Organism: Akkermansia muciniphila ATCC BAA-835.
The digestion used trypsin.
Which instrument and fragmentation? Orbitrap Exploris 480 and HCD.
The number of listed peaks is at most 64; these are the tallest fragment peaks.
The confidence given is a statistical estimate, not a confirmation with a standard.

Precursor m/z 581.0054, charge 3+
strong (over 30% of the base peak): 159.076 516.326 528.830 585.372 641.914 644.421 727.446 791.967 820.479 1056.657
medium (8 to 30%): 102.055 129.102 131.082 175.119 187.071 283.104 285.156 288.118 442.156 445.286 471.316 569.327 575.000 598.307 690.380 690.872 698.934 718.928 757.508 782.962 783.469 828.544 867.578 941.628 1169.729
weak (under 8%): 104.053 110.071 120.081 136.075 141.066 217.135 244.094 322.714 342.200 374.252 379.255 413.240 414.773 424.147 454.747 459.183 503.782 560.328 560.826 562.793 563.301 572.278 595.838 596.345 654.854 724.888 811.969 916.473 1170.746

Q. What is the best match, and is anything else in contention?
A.
- TGEGNLLDLAIKAAKAR | 0.99

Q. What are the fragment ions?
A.
175.12	y1
374.25	y3
445.29	y4
516.33	y5
644.42	y6
322.71	y6++
757.51	y7
379.26	y7++
828.54	y8
414.77	y8++
941.63	y9
471.32	y9++
1056.66	y10
528.83	y10++
1169.73	y11
585.37	y11++
641.91	y12++
698.93	y13++
727.45	y14++
791.97	y15++
820.48	y16++
159.08	b2
288.12	b3
459.18	b5
718.93	y14-NH3++
782.96	y15-H2O++
811.97	y16-NH3++
141.07	b2-H2O
442.16	b5-NH3
131.08	a2
575.00	parent-H2O+++
187.07	int(GE)
244.09	int(GEG)
285.16	int(GNL)
342.20	int(LLD)
413.24	int(LDLA)
102.06	imm(E)
783.47	y15-H2O++ isotope

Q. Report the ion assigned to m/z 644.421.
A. Peak m/z 644.421 -> y6: the last 6 residues (KAAKAR), charge 1+.

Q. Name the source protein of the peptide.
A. methylmalonyl-CoA mutase (Amuc_1983, B2UNS8), residues 512 to 528.

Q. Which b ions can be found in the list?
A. b2, b3 and b5.